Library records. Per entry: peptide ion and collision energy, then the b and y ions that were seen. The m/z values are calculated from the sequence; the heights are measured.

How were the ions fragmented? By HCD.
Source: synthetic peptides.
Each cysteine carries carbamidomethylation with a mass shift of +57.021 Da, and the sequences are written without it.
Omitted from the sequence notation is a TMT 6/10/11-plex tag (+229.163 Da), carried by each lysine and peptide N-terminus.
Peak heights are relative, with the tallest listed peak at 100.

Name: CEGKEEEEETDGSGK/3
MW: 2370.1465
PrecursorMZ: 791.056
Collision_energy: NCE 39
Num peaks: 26
376.276 14 y1
390.201 20 b1
433.297 26 y2
467.265 6 b4 2+
519.243 20 b2
520.329 13 y3
531.786 18 b5 2+
576.265 6 b3
577.351 100 y4
596.308 28 b6 2+
660.829 27 b7 2+
692.378 22 y5
725.350 31 b8 2+
789.872 31 b9 2+
793.425 29 y6
840.395 7 b10 2+
897.909 44 b11 2+
922.468 15 y7
926.420 4 b12 2+
926.962 17 y13 2+
969.936 5 b13 2+
991.484 7 y14 2+
998.446 3 b14 2+
1051.510 10 y8
1180.553 6 y9
1309.596 3 y10

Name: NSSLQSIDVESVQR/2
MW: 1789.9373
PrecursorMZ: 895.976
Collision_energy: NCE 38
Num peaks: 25
175.119 50 y1
303.178 11 y2
344.213 43 b1
402.246 8 y3
431.245 29 b2
473.254 2 y8 2+
489.278 55 y4
518.277 46 b3
618.321 9 y5
631.361 35 b4
717.389 100 y6
759.420 41 b5
832.416 15 y7
846.452 25 b6
945.500 7 y8
959.536 10 b7
1032.532 18 y9
1074.563 41 b8
1160.591 9 y10
1173.631 6 b9
1273.675 7 y11
1302.674 6 b10
1360.707 7 y12
1389.706 3 b11
1447.739 8 y13

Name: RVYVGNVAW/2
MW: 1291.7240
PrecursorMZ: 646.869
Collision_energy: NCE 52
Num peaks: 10
205.097 77 y1
276.134 14 y2
386.271 82 b1
402.750 31 b5 2+
459.772 43 b6 2+
485.340 19 b2
648.403 37 b3
747.471 17 b4
804.493 56 b5
918.536 100 b6

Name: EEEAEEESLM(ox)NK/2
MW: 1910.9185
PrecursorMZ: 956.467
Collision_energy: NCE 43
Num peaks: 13
359.213 87 b1
376.276 59 y1
488.255 78 b2
490.319 45 y2
617.298 100 b3
637.354 3 y3
688.335 58 b4
817.378 66 b5
837.470 2 y5
946.420 58 b6
1075.463 41 b7
1162.495 33 b8
1275.579 7 b9

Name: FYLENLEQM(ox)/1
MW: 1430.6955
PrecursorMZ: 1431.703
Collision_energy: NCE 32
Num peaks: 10
166.053 2 y1
294.112 3 y2
377.239 33 b1
540.302 58 b2
653.386 48 b3
782.429 78 b4
896.472 100 b5
1009.556 61 b6
1138.598 75 b7
1266.657 26 b8